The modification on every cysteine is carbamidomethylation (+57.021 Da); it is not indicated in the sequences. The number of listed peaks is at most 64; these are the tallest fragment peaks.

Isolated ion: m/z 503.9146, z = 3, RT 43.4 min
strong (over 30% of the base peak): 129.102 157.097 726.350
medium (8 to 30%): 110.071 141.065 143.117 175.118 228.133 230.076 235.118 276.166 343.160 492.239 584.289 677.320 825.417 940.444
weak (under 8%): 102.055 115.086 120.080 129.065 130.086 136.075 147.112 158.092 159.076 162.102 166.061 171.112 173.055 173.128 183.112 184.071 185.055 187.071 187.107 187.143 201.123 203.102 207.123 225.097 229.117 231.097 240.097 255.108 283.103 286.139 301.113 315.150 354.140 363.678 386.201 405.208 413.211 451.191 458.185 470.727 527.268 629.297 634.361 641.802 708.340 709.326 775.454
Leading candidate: GVADGGIDVPHSETR
Certainty: 0.99
Modifications: none | Elemental formula: C62H100N20O24 | Calculated mass: 1508.7219 Da | Share of listed intensity explained: 85% | Backbone bonds with an ion: 12 of 14 | Neutral mass: 1508.722 Da | Stretches of unproven order: G1-V2
Marked peaks: a2 at 129.102, y6 at 726.350, b2 at 157.097, internal PH at 235.118, immonium H at 110.071, y2 at 276.166, y8 at 940.444, y13^2+ at 677.320, y4 at 492.239, y1 at 175.118, internal DGG at 230.076, y11^2+ at 584.289, b3 at 228.133, b4 at 343.160, y7 at 825.417, internal VA-28 at 143.117, y6^2+ at 363.678, y5 at 629.297, internal AD at 187.071, internal AD-28 at 159.076, y12^2+ at 641.802, internal VA at 171.112, internal DG at 173.055, internal VAD at 286.139, internal ID at 229.117, internal PH-28 at 207.123, internal ET-28 at 203.102, y1-17 at 158.092, y5^2+ at 315.150, internal HS at 225.097, immonium E at 102.055, y6-17 at 709.326, internal ADGG at 301.113, y9^2+ at 527.268, internal ET at 231.097, y8^2+ at 470.727, internal PHSE at 451.191, y7^2+ at 413.211, internal HSE at 354.140, internal ID-28 at 201.123, y6-18 at 708.340, y3 at 405.208

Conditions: Taxon: Brugia malayi. Worm lysis in SDS/DTT, FASP trypsin digestion, optional Fbs1-GYR N-glycopeptide enrichment, PNGase F deglycosylation in 18O water; nanoLC C18 (Aurora 25 cm) 180 min gradient, Q Exactive, top-10 stepped-energy HCD, technical triplicates. Enzyme: trypsin. Spectra were recorded on Q Exactive using HCD fragmentation.